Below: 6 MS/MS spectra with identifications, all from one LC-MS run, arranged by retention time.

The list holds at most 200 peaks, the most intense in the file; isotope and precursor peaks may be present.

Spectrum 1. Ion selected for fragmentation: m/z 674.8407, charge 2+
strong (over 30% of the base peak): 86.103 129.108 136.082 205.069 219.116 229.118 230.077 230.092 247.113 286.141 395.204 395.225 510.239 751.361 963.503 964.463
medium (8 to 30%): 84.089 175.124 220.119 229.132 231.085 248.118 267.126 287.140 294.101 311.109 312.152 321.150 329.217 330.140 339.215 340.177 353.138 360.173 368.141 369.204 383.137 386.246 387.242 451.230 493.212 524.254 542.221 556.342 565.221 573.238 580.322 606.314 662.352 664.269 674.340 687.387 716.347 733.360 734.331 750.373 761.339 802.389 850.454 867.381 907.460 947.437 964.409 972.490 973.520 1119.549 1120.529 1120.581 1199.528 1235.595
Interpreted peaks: 175.124 = y1, 229.118 = b2, 286.141 = b3, 287.140 = b3 isotope, 321.150 = y2-NH3, 395.204 = y3, 493.212 = y4-NH3, 510.239 = y4, 580.322 = b7-H2O, 734.331 = y6-NH3, 751.361 = y6, 850.454 = y7, 907.460 = y8, 947.437 = y9-NH3, 964.463 = y9, 1120.581 = y11, 1235.595 = y12
Interpretation: IDGVGGVQLN[Deamidated]GYR 0.99
Calculated monoisotopic mass: 1347.6783 Da | Measured neutral mass: 1347.667 Da

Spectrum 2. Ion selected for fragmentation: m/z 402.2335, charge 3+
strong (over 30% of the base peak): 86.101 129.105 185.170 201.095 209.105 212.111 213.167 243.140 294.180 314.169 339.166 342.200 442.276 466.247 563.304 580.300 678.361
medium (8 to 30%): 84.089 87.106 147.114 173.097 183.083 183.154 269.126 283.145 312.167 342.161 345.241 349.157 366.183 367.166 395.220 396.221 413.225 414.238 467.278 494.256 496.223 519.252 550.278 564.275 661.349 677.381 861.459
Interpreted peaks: 147.114 = y1, 185.170 = a2, 213.167 = b2, 294.180 = y2, 314.169 = internal-IEA, 342.200 = b3, 395.220 = y3, 396.221 = internal-ALPN, 413.225 = b4, 466.247 = y4, 563.304 = y5-NH3, 580.300 = y5, 677.381 = y6, 861.459 = y8
Interpretation: VIEALPNATFK isolated at M+2 0.98
Calculated monoisotopic mass: 1201.6707 Da | Measured neutral mass: 1203.679 Da (M+2 peak)

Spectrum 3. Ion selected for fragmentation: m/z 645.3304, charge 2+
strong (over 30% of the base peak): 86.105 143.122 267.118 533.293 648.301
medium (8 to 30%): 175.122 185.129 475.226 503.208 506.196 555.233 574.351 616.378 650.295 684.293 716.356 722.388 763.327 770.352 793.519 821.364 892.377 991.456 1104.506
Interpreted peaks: 175.122 = y1, 185.129 = b2, 533.293 = y4, 648.301 = y5, 763.327 = y6, 892.377 = y7, 991.456 = y8, 1104.506 = y9
Interpretation: IAIVEDDINMR isolated at M+1 0.99
Calculated monoisotopic mass: 1287.6493 Da | Measured neutral mass: 1288.646 Da (M+1 peak)

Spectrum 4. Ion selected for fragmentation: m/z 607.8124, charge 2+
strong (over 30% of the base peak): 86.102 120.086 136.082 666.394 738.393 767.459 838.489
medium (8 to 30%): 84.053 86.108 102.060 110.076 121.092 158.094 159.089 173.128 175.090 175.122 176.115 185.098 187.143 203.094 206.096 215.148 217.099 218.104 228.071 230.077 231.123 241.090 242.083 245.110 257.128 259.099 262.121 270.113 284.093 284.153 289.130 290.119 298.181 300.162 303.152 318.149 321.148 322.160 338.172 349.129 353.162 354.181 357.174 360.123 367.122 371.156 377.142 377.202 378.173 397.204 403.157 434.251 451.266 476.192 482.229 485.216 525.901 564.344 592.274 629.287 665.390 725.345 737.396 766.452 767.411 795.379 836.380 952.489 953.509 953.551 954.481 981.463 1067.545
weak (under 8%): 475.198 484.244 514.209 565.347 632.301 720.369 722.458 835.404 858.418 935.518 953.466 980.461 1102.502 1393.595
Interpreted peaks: 158.094 = y1-NH3, 175.122 = y1, 262.121 = b2, 321.148 = y2-NH3, 338.172 = y2, 360.123 = b3-NH3, 377.142 = b3, 434.251 = y3-NH3, 451.266 = y3, 564.344 = y4, 565.347 = y4 isotope, 665.390 = y5, 666.394 = y5 isotope, 766.452 = y6, 767.459 = y6 isotope, 858.418 = b8-H2O, 935.518 = y8-NH3, 952.489 = y8, 953.509 = y8 isotope
Interpretation: FNDATTLLYR isolated at M+1 0.90
Calculated monoisotopic mass: 1212.6139 Da | Measured neutral mass: 1213.610 Da (M+1 peak)

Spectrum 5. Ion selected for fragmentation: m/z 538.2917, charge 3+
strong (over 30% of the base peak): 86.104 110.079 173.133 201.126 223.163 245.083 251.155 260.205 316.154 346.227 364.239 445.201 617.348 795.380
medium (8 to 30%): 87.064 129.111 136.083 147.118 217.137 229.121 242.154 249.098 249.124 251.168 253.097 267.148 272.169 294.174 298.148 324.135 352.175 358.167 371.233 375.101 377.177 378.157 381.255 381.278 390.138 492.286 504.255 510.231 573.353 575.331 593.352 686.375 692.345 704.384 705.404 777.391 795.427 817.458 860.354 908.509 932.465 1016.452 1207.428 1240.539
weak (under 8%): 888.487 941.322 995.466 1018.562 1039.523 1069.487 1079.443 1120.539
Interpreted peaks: 147.118 = y1, 223.163 = a2, 251.155 = b2, 260.205 = y2, 316.154 = internal-SDL, 346.227 = b3-H2O, 364.239 = b3, 371.233 = y3-H2O, 492.286 = b4, 504.255 = y4, 575.331 = b5-H2O, 593.352 = b5, 617.348 = y5, 686.375 = y6-H2O, 704.384 = y6, 777.391 = b7-H2O, 795.380 = b7, 817.458 = y7, 908.509 = b8, 932.465 = y8, 1120.539 = y10
Interpretation: HLLQTSDLSLDEIK isolated at M+1 0.99
Calculated monoisotopic mass: 1610.8516 Da | Measured neutral mass: 1611.853 Da (M+1 peak)

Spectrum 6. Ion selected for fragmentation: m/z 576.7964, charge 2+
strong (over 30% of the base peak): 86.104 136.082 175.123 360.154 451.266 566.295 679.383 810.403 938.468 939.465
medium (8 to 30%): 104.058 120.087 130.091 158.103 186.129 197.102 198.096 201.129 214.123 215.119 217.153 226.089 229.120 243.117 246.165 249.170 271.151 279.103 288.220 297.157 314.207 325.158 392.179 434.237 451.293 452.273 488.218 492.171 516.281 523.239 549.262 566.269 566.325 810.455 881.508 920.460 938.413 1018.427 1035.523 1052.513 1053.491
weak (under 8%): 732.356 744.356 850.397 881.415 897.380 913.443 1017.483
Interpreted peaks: 175.123 = y1, 186.129 = a2, 214.123 = b2, 325.158 = b4-NH3, 360.154 = internal-MLD, 392.179 = internal-LDY, 434.237 = y3-NH3, 451.266 = y3, 452.273 = y3 isotope, 549.262 = y4-NH3, 566.295 = y4, 679.383 = y5, 810.403 = y6, 920.460 = y8-H2O, 938.468 = y8, 939.465 = y8 isotope, 1035.523 = y9-NH3, 1052.513 = y9
Interpretation: VNGAMLDYLR isolated at M+1 0.99
Calculated monoisotopic mass: 1150.5805 Da | Measured neutral mass: 1151.578 Da (M+1 peak)

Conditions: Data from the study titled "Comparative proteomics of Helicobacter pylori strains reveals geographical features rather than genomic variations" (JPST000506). Sample details: organism: Helicobacter pylori. The sample was digested using trypsin.